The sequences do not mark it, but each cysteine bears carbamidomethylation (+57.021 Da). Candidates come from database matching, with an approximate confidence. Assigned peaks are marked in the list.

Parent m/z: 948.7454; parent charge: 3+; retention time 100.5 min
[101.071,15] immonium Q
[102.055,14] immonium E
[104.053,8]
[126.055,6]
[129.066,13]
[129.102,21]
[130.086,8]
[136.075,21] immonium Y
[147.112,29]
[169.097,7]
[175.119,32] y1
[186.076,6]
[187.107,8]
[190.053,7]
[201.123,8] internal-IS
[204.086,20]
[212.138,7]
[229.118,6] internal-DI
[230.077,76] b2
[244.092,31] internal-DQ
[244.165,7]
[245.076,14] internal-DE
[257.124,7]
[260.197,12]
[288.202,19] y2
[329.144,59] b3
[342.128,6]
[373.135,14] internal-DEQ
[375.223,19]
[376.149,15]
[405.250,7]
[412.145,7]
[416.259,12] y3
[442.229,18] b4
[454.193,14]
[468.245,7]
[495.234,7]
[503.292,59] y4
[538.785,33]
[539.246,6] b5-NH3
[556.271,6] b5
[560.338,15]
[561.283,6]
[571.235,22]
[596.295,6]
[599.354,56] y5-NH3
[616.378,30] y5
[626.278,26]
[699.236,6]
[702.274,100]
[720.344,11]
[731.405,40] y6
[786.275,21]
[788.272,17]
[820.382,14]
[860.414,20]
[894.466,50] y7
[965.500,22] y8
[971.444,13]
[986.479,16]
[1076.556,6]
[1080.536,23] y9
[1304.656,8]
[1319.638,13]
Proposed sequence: DNVLNYDEQGGGEEDQDAYDISQLR via the M+1 peak
Est. probability: 85%
Lower-ranked matches: nothing close
Mods: none
Bonds covered: 13 of 24
Species: Homo sapiens
Observed mass: 2843.214 Da (M+1 peak)
Order not shown by the fragments: D1-N2, Y6-Q16

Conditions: Organism: Homo sapiens. Conditions of this sample: method: strong cation exchange fractionation; extract: strong cation exchange peptide fraction; fraction: SCX fraction 2. Enzyme used for proteolysis: trypsin. The technique used to fragment the peptides was HCD.